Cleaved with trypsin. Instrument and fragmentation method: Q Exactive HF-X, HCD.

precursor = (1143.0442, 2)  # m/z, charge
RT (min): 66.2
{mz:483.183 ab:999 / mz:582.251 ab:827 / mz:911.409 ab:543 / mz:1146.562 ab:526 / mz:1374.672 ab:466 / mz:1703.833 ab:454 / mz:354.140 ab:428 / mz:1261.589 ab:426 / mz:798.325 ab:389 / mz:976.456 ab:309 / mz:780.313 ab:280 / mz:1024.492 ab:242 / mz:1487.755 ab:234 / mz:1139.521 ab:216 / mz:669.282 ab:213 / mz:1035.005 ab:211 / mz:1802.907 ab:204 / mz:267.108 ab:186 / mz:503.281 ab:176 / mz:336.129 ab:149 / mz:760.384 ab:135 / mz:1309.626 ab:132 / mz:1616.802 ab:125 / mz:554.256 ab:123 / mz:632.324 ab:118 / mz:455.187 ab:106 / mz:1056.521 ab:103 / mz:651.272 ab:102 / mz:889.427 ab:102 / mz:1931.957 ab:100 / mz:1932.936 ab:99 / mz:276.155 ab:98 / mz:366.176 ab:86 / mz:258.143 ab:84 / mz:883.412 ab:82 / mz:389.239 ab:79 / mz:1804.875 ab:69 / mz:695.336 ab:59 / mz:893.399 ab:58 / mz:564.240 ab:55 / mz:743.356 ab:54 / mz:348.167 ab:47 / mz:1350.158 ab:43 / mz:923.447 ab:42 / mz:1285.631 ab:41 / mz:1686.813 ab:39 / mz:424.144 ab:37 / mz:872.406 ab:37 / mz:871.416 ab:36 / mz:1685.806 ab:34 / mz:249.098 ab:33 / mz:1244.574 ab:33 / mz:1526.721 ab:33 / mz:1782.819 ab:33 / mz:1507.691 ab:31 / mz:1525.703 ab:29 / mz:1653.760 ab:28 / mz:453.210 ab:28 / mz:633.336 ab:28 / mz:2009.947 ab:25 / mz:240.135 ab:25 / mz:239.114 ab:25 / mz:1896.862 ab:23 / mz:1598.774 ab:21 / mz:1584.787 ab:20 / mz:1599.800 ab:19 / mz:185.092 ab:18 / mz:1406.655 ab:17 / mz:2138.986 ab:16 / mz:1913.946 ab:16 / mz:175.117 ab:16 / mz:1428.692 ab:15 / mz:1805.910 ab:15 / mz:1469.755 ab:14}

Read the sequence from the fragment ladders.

The precursor appears at m/z 1143.0442 with charge 2+; its neutral mass is 2284.074 Da.

y series | from C-terminus | start H2O + H+ (19.018):
y2 276.155: +257.137 = a gap that may be E + K, or R + T (this step gives no order)
y3 389.239: +113.084 = L/I
y4 503.281: +114.042 = N
y5 632.324: +129.043 = E
y6 760.384: +128.060 = Q
y7 889.427: +129.043 = E
y8 976.456: +87.029 = S
y10 1146.562: +170.106 = a gap that may be A + V, or G + L/I (this step gives no order)
y11 1261.589: +115.027 = D
y12 1374.672: +113.083 = L/I
y13 1487.755: +113.083 = L/I
y14 1616.802: +129.047 = E
y15 1703.833: +87.031 = S
y16 1802.907: +99.074 = V
y17 1931.957: +129.050 = E
What remains between the final y ion and the whole peptide (MH+)? 353.12 = a stretch that the mass alone does not identify

b series, N-terminal residue first, counted from a proton (1.007):
b ion 354.140: +353.133 = a stretch that the mass alone does not identify
b ion 483.183: +129.043 = E
b ion 582.251: +99.068 = V
b ion 669.282: +87.031 = S
b ion 798.325: +129.043 = E
b ion 911.409: +113.084 = L/I
b ion 1024.492: +113.083 = L/I
b ion 1139.521: +115.029 = D
b ion 1309.626: +170.105 = a gap that may be A + V, or G + L/I (this step gives no order)
b ion 1525.703: +216.077 = a gap that may be C + L/I, or D + T, or E + S (this step gives no order)
b ion 1653.760: +128.057 = Q
b ion 2138.986: +485.226 = a stretch that the mass alone does not identify
Going from the last b ion to the whole peptide (MH+ minus water): 128.08 = K

Across the two ladders, b 2138.986 to the complement of y 276.155: 129.05 = E

Reading, N- to C-terminus: [353.133 Da]EVSELLD[170.105 Da]SEQENLEK (unresolved stretches are given as masses). Any L could be I.

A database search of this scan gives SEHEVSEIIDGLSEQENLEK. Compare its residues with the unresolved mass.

353.133 Da is SEH, whose residues add up to 353.134.
170.105 Da is GL, whose residues add up to 170.106.
Calculated mass 2284.071 Da; observed 2284.074 Da.

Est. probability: 99%
Peak identities:
mz,ion
239.114,int EH-CO
249.098,int EH-H2O
258.143,y(2)-H2O+
267.108,int EH
276.155,y(2)+
336.129,b(3)-H2O+
348.167,int HEV-H2O
354.140,b(3)+
366.176,int HEV
389.239,y(3)+
453.210,int HEVS
455.187,a(4)+
483.183,b(4)+
503.281,y(4)+
554.256,a(5)+
564.240,b(5)-H2O+
582.251,b(5)+
632.324,y(5)+
651.272,b(6)-H2O+
669.282,b(6)+
743.356,y(6)-NH3+
760.384,y(6)+
780.313,b(7)-H2O+
798.325,b(7)+
871.416,y(7)-H2O+
872.406,y(7)-NH3+
883.412,a(8)+
889.427,y(7)+
893.399,b(8)-H2O+
911.409,b(8)+
976.456,y(8)+
1024.492,b(9)+
1035.005,y(18)++
1139.521,b(10)+
1146.562,y(10)+
1244.574,y(11)-NH3+
1261.589,y(11)+
1309.626,b(12)+
1374.672,y(12)+
1469.755,y(13)-H2O+
1487.755,y(13)+
1507.691,b(14)-H2O+
1525.703,b(14)+
1616.802,y(14)+
1653.760,b(15)+
1686.813,y(15)-NH3+
1703.833,y(15)+
1802.907,y(16)+
1913.946,y(17)-H2O+
1931.957,y(17)+
2138.986,b(19)+